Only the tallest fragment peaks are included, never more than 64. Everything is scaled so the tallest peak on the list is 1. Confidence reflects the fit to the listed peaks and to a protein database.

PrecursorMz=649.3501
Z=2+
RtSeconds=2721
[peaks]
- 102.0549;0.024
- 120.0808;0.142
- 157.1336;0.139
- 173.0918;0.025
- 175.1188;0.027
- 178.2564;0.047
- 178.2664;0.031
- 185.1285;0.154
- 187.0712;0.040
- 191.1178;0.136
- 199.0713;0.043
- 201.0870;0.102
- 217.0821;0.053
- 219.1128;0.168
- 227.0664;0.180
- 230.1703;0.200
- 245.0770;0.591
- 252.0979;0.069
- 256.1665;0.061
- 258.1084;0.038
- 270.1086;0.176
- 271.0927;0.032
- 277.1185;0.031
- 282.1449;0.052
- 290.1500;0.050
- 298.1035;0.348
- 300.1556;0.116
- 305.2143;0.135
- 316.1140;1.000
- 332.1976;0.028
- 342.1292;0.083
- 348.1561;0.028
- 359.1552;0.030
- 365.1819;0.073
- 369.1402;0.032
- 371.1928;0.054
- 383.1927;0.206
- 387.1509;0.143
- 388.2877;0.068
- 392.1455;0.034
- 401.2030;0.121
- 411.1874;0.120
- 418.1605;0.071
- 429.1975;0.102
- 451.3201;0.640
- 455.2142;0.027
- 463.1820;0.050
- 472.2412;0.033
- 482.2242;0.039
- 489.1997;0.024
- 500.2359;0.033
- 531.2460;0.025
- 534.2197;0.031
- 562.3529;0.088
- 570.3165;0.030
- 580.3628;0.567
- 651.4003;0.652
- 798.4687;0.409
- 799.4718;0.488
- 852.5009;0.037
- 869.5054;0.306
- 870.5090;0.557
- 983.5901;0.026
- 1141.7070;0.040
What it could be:
1. EDAIAFAEK(tmtpro) - very strong
PTMs: a TMTpro tag on K9 | Intensity explained: 70% | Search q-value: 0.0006 | Protein match: NADH dehydrogenase [ubiquinone] iron-sulfur protein 4, mitochondrial (Ndufs4, Q9CXZ1) | Taxon: Mus musculus
Fragment annotation: 102.0549 -> a1 | 120.0808 -> immonium F | 157.1336 -> AI-28 internal | 173.0918 -> AE-28 internal | 185.1285 -> AI internal | 187.0712 -> DA internal | 191.1178 -> AF-28 internal | 201.0870 -> AE internal | 217.0821 -> a2 | 219.1128 -> AF internal | 227.0664 -> b2-18 | 245.0770 -> b2 | 256.1665 -> AIA internal | 290.1500 -> AFA internal | 298.1035 -> b3-18 | 300.1556 -> DAI internal | 305.2143 -> tag ion | 316.1140 -> b3 | 332.1976 -> IAF internal | 348.1561 -> FAE internal | 371.1928 -> DAIA internal | 401.2030 -> a4 | 411.1874 -> b4-18 | 429.1975 -> b4 | 451.3201 -> y1 | 472.2412 -> a5 | 482.2242 -> b5-18 | 500.2359 -> b5 | 562.3529 -> y2-18 | 580.3628 -> y2 | 651.4003 -> y3 | 798.4687 -> y4 | 869.5054 -> y5

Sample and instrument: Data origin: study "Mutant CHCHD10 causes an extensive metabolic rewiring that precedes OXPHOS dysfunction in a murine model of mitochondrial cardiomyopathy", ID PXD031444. This one is from Mus musculus. The sample: material: heart. Proteins were digested with trypsin. Acquisition: HCD on Orbitrap Fusion Lumos.